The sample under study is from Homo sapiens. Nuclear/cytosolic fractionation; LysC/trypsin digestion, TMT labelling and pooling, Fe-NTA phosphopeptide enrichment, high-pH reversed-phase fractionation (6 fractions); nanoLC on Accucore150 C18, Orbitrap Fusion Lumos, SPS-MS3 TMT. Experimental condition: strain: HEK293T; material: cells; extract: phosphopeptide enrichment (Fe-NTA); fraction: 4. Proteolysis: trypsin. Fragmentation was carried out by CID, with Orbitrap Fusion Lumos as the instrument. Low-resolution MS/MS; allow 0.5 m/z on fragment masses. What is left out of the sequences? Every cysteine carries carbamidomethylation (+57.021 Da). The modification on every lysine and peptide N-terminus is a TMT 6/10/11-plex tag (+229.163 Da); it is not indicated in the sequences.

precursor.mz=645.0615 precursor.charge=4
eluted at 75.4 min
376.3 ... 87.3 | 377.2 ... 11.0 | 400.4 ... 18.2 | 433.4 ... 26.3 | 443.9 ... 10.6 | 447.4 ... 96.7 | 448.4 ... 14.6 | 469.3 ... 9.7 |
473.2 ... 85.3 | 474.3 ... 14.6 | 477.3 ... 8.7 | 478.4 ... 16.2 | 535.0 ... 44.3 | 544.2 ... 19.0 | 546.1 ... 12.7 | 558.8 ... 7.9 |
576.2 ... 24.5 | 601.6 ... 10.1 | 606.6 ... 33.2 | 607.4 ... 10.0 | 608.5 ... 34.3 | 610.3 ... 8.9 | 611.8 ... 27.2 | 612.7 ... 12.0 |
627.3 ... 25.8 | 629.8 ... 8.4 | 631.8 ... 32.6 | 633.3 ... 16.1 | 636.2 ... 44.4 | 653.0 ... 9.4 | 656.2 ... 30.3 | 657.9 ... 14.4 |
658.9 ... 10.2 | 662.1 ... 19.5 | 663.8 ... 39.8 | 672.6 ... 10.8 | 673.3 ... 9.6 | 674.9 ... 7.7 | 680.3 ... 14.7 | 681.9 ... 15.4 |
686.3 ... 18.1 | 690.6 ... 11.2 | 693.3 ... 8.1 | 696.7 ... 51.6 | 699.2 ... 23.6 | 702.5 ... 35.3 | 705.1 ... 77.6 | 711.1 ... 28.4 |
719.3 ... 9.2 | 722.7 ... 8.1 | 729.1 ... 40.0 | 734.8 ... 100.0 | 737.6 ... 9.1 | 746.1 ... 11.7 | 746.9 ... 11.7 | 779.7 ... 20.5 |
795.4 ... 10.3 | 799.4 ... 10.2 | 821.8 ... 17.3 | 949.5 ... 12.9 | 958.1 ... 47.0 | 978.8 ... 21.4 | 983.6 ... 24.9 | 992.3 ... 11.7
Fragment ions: 376.3 y1 | 377.2 y1 M+1 | 447.4 y2 | 448.4 y2 M+1 | 576.2 y3 | 958.1 b16(2+)
What it could be:
1) ASQGLLSS(ph)IENSESDSSEAK | very low
2) ASQGLLSSIENS(ph)ESDSSEAK | very low
3) ASQGLLS(ph)SIENSESDSSEAK | very low
4) ASQGLLSSIENSES(ph)DSSEAK | very low